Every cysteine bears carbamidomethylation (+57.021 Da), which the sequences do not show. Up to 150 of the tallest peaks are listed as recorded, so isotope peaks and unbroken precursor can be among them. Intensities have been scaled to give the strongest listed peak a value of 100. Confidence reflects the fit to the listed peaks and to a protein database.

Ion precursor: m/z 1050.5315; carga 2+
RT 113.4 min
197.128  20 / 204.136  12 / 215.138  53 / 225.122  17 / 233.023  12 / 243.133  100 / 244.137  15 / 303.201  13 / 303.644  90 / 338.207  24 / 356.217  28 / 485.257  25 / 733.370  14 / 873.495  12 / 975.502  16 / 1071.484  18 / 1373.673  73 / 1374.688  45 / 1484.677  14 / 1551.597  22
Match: ELIELEPDSVIEDSIDVGK
Match probability: 0.90
PTMs: none
Precursor mass error: -1.8 ppm
Bond coverage: 8 of 18
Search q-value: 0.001
Protein: Protoheme IX farnesyltransferase, mitochondrial (COX10, Q12887)
Residues: 117-135
Species: Homo sapiens
Observed mass: 2099.048 Da
Peak assignments:
| m/z | ion |
|---|---|
| 204.136 | y2 |
| 215.138 | a2 |
| 225.122 | b2-H2O |
| 243.133 | b2 |
| 244.137 | b2 M+1 |
| 303.201 | y3 |
| 338.207 | b3-H2O |
| 356.217 | b3 |
| 485.257 | b4 |
| 733.370 | y7 |
| 975.502 | y9 |
| 1373.673 | y13 |
| 1374.688 | y13 M+1 |

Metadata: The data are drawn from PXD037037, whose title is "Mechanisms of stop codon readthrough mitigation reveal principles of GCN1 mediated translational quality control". Species in the dataset: Caenorhabditis elegans and Homo sapiens. The enzyme used for digestion was trypsin. Fragment spectra were generated by HCD and measured on Q Exactive HF.